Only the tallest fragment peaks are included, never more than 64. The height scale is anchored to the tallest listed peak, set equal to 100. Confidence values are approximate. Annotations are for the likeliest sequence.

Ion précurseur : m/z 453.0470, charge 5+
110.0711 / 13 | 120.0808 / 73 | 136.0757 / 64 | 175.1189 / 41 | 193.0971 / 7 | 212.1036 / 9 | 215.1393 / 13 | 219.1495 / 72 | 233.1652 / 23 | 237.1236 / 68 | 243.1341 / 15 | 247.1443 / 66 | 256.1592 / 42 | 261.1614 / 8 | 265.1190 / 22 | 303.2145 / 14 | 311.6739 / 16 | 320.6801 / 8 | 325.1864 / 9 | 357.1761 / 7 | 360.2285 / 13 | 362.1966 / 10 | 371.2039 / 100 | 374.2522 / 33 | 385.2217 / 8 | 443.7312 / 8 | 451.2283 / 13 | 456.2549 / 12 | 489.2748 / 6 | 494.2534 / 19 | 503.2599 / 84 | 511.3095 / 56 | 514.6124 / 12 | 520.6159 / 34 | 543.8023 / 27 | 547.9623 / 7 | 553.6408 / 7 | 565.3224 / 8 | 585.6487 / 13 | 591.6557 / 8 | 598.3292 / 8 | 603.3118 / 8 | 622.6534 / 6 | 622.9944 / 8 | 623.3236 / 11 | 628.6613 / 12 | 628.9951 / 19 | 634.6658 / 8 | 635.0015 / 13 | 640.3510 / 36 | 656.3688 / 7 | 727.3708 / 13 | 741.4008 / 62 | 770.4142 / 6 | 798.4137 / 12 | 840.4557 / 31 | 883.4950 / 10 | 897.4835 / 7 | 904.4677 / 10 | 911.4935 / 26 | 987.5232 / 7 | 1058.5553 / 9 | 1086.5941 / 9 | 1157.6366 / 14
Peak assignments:
y1 +R 175.1189
y2 +K 303.2145
y3 +A 374.2522
y4 +H 511.3095
y4++ 256.1592
y5 +E 640.3510
y5++ 320.6801
y6 +T 741.4008
y6++ 371.2039
y7 +Y 904.4677
y8++ +T 503.2599
y13+++ 520.6159
y14+++ +V 553.6408
y15+++ +N 591.6557
y16+++ +E 634.6658
b2 +VF 247.1443
b3 +L 360.2285
b4 +E 489.2748
b5 +N 603.3118
b9 1086.5941
b9++ 543.8023
b10 +A 1157.6366
y5-NH3 623.3236
y5-H2O++ 311.6739
y6-H2O++ 362.1966
y7-H2O++ 443.7312
y8-H2O++ 494.2534
a2 219.1495
internal LE-CO 215.1393
internal FL-CO 233.1652
internal TY-CO 237.1236
internal LE 243.1341
internal FL 261.1614
internal TY 265.1190
internal LEN 357.1761
internal IRD 385.2217
internal IRDA 456.2549
immonium H 110.0711
immonium F 120.0808
immonium Y 136.0757
y16+++ iso1 635.0015
Best match: VFLENVIRDAVTYTEHAKR
Assignment confidence: 0.99
Mods: none | Elemental formula: C101H161N29O30 | Calculated mass: 2260.1964 Da | Error: +1.0 ppm | Matched intensity: 82% | Cleavages seen: 15 of 18 | Measured neutral mass: 2260.199 Da | Order taken from the database: V1-F2, I7-D9

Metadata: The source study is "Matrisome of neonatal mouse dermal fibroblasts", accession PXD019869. The sample was prepared from Mus musculus. Sample conditions: material: extracellular matrix deposited by neonatal dermal fibroblasts; genotype: wild type; extract: decellularized matrix, urea solubilized, deglycosylated, Lys-C/trypsin digest. Proteolysis: trypsin. MS instrument: LTQ Orbitrap Velos.